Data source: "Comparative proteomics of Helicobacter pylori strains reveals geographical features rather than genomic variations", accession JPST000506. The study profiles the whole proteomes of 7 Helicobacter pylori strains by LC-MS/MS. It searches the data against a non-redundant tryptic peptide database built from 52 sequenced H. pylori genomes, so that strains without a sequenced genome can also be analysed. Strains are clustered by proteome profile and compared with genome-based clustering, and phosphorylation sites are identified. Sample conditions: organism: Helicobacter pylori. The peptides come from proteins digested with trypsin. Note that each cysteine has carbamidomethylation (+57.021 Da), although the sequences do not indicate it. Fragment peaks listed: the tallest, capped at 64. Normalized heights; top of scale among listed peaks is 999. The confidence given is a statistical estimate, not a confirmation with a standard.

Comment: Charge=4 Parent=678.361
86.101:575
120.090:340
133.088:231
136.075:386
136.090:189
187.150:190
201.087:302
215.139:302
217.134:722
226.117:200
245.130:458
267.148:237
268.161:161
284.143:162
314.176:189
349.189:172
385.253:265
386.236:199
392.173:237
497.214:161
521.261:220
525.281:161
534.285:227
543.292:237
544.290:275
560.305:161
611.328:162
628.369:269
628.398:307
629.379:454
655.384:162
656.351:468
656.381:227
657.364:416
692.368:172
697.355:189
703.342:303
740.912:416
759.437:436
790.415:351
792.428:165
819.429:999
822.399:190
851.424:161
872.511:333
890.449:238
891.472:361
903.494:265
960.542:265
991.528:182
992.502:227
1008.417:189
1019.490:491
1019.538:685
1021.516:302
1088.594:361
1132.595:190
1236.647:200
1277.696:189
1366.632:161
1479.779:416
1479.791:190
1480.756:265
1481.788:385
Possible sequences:
1. LRESGIYAEIVPFFESIENIQKK (90%)
Mods: none | Share of listed intensity explained: 29% | Backbone bonds with an ion: 8 of 22 | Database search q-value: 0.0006 | Order taken from the database: L1-G5, A8-I10, P12-F14, E15-S16, E18-K23
Peak identities: 819.43 -> b7 | 1019.54 -> y17-NH3++ | 656.35 -> b12-NH3++ | 759.44 -> y6 | 1479.78 -> y12 | 136.08 -> imm. Y | 1088.59 -> y9 | 872.51 -> y7 | 385.25 -> y3-H2O | 543.29 -> b5 | 656.38 -> b6 | 386.24 -> y3-NH3 | 1132.60 -> b10 | 525.28 -> b5-H2O